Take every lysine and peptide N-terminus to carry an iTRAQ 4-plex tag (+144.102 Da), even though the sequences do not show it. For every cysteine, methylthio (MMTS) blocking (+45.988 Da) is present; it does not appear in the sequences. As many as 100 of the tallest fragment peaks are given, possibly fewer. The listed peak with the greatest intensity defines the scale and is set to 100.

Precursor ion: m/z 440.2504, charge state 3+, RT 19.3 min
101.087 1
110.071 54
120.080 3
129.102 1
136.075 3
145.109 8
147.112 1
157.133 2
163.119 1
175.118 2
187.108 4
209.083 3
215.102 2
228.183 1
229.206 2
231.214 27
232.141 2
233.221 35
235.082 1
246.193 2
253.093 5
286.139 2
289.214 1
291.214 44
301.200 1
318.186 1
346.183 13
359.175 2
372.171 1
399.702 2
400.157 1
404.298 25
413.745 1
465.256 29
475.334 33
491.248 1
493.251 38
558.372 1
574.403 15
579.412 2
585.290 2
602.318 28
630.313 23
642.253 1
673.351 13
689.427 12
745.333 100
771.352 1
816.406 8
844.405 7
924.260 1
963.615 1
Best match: SNFHDVAIK
Match confidence: 99%
Also possible: -
Molecular formula: C54[13C]6H95N15[15N]2O16
Monoisotopic mass: 1317.7285 Da
Precursor error: +0.7 ppm
Bond coverage: 8 of 8
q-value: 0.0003
Protein: Elongation factor 1-gamma (TRITD_7Av1G196720, A0A9R1BQV8)
Neutral mass: 1317.729 Da
Interpreted peaks:
291.214,y1
404.298,y2
475.334,y3
574.403,y4
689.427,y5
413.745,y6++
232.141,b1
346.183,b2
493.251,b3
630.313,b4
745.333,b5
844.405,b6
318.186,a2
465.256,a3
602.318,a4
816.406,a6
187.108,internal DV-CO
215.102,internal DV
253.093,internal HD
286.139,internal DVA
400.157,internal FHD
110.071,imm(H)
120.080,imm(F)
145.109,tag ion

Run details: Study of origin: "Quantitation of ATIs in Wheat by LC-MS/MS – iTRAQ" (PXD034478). Species in the dataset: Triticum aestivum and Triticum turgidum subsp. durum. The protease used was trypsin. Which instrument? Q Exactive HF.